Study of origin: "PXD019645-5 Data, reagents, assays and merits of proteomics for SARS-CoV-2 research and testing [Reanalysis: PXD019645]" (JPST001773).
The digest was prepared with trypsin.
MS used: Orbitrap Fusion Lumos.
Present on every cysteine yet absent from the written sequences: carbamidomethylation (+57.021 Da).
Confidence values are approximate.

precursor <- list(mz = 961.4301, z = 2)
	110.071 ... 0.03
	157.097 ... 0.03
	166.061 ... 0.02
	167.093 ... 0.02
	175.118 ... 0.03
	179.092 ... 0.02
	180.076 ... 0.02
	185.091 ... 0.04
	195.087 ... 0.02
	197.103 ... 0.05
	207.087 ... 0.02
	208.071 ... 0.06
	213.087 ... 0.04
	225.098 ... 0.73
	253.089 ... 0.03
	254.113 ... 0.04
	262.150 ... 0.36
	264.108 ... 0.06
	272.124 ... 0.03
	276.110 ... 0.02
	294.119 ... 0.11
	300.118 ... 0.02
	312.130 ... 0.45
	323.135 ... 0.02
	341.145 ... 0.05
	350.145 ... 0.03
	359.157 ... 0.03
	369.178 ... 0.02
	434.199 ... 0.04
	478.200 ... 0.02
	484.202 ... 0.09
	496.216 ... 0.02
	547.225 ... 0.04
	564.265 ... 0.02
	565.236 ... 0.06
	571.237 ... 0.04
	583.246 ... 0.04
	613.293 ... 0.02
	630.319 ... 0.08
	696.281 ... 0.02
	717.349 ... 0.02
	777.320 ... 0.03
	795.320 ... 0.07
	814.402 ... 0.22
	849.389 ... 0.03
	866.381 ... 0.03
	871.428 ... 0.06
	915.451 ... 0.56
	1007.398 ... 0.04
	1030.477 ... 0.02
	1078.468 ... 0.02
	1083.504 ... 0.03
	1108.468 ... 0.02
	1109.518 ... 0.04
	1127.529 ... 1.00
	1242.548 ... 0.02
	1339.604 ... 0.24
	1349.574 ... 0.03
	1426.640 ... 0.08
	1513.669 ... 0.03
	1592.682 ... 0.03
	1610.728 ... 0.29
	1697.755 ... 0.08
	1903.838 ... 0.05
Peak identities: y1 (175.118) | y2 (262.150) | y4 (434.199) | y6 (630.319) | y7 (717.349) | y8 (814.402) | y9 (915.451) | y10 (1030.477) | y11 (1127.529) | y11(2+) (564.265) | y12 (1242.548) | y13 (1339.604) | y14 (1426.640) | y15 (1513.669) | y16 (1610.728) | y17 (1697.755) | y17(2+) (849.389) | b2 (225.098) | b3 (312.130) | b5 (496.216) | b6 (583.246) | b8 (795.320) | b10 (1007.398) | y6-NH3 (613.293) | y11-H2O (1109.518) | b2-H2O (207.087) | b3-H2O (294.119) | b5-H2O (478.200) | b6-H2O (565.236) | b8-H2O (777.320) | a2 (197.103) | internal VG (157.097) | internal SP (185.091) | internal PD (213.087) | internal SPS-H2O (254.113) | internal SPS (272.124) | internal SPD (300.118) | internal SPSS (359.157) | internal PSSP (369.178) | internal PSSPD (484.202) | imm H (110.071)
Candidate: SHSPSSPDPDTPSPVGDSR (0.99)
Chemical formula: C78H120N24O33
Precursor mass error: +0.4 ppm
Explained intensity: 88%
Bonds covered: 15 of 18
Precursor neutral mass: 1920.846 Da
Residues whose order the peaks leave open: S1-H2, P14-V15, G16-D17